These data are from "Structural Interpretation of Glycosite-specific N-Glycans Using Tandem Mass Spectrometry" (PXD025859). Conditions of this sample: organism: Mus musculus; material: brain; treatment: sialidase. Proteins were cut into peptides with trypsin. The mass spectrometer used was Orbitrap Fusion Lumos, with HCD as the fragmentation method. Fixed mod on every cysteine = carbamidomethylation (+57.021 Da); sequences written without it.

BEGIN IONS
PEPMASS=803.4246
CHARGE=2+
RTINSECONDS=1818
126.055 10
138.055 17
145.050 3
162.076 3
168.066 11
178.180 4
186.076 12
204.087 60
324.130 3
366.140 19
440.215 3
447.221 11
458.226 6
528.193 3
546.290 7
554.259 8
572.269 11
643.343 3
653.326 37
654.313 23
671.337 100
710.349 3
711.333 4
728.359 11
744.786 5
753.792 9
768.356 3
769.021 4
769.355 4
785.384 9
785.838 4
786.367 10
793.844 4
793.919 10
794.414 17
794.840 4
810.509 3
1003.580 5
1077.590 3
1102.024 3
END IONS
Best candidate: SSASSTSSTPEVKPLK [possible, 55%]; else GLSRTETTGRSSQPK with an M+1 precursor [unlikely, 5%]; else anything else [possible, 40%]
Neutral mass: 1604.835 Da
Marked peaks for the first candidate: 810.509: y7; 794.414: p-H2O 2+